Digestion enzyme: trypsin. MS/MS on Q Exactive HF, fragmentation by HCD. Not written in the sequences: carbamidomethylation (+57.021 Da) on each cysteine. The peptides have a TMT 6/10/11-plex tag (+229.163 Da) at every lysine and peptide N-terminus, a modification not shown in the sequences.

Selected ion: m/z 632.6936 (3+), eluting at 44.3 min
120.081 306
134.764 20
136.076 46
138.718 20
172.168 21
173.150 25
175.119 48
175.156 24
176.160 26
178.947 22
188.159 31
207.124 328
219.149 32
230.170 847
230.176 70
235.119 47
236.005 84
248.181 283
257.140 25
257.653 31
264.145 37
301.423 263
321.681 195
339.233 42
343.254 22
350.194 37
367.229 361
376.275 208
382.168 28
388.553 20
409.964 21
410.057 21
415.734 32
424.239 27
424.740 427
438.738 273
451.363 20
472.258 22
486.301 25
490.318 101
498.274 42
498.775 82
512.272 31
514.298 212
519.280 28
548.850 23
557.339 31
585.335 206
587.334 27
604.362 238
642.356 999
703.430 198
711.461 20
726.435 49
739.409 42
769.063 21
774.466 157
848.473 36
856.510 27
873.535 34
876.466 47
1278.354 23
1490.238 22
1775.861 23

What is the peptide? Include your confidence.
HFAGPHFVAVNNK
Estimated probability: 99%

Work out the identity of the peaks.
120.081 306 immonium F
134.764 20 ?
136.076 46 ?
138.718 20 ?
172.168 21 ?
173.150 25 ?
175.119 48 ?
175.156 24 ?
176.160 26 ?
178.947 22 ?
188.159 31 ?
207.124 328 internal PH-CO
219.149 32 ?
230.170 847 cleaved tag
230.176 70 ?
235.119 47 internal PH
236.005 84 ?
248.181 283 ?
257.140 25 ?
257.653 31 b2(2+)
264.145 37 ?
301.423 263 ?
321.681 195 b4(2+)
339.233 42 a1
343.254 22 ?
350.194 37 ?
367.229 361 b1
376.275 208 y1
382.168 28 ?
388.553 20 ?
409.964 21 ?
410.057 21 ?
415.734 32 ?
424.239 27 ?
424.740 427 ?
438.738 273 b6(2+)
451.363 20 ?
472.258 22 ?
486.301 25 a2
490.318 101 y2
498.274 42 ?
498.775 82 ?
512.272 31 b7(2+)
514.298 212 b2
519.280 28 ?
548.850 23 ?
557.339 31 a3
585.335 206 b3
587.334 27 y3-NH3
604.362 238 y3
642.356 999 b4
703.430 198 y4
711.461 20 ?
726.435 49 ?
739.409 42 b5
769.063 21 ?
774.466 157 y5
848.473 36 a6
856.510 27 y6-NH3
873.535 34 y6
876.466 47 b6
1278.354 23 ?
1490.238 22 ?
1775.861 23 ?

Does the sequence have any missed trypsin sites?
Count: 0.